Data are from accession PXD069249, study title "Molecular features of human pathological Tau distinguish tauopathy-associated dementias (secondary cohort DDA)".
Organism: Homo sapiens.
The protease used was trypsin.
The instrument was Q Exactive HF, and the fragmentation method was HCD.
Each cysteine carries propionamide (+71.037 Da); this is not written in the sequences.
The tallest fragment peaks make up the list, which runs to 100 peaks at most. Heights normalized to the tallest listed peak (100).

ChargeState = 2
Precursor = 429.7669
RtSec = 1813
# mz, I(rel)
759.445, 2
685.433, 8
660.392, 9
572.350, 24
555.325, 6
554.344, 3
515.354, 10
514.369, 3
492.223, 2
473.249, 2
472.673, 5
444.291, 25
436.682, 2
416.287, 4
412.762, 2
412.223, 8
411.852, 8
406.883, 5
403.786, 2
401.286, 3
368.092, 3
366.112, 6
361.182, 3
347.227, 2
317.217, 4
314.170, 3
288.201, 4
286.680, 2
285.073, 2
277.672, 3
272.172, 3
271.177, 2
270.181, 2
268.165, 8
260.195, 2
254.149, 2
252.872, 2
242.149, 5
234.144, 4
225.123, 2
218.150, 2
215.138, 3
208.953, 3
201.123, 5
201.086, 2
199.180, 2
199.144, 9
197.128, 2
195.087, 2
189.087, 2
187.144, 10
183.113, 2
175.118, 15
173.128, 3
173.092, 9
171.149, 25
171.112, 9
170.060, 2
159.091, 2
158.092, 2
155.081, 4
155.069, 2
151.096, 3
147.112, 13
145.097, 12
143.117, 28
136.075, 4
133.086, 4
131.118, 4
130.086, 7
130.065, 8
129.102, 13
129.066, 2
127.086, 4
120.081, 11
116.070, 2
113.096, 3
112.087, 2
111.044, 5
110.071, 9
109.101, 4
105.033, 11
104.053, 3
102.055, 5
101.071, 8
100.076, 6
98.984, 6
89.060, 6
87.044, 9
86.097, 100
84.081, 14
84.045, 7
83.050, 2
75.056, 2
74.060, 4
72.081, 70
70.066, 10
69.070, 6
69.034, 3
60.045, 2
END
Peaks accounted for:
| m/z | ion |
|---|---|
| 175.118 | y1 +R |
| 288.201 | y2 +L |
| 444.291 | y4 +GV |
| 572.350 | y5 +Q |
| 286.680 | y5²⁺ |
| 685.433 | y6 +I |
| 173.092 | b2 +AT |
| 158.092 | y1-NH3 |
| 271.177 | y2-NH3 |
| 555.325 | y5-NH3 |
| 155.081 | b2-H2O |
| 268.165 | b3-H2O |
| 145.097 | a2 |
| 187.144 | TI-CO internal |
| 197.128 | TI-H2O internal |
| 215.138 | TI internal |
| 242.149 | IQ internal |
| 270.181 | GVL internal |
| 72.081 | Imm-V |
| 74.060 | Imm-T |
| 84.045 | Imm-Q-NH3 |
| 86.097 | Imm-L/I |
| 101.071 | Imm-Q |
| 112.087 | Imm-R-NH3 |
Shortlist:
1. ATIQGVLR as its M+1 isotope | 75%
2. VVAEILSK | 15%
Measured neutral mass: 857.519 Da (M+1 peak)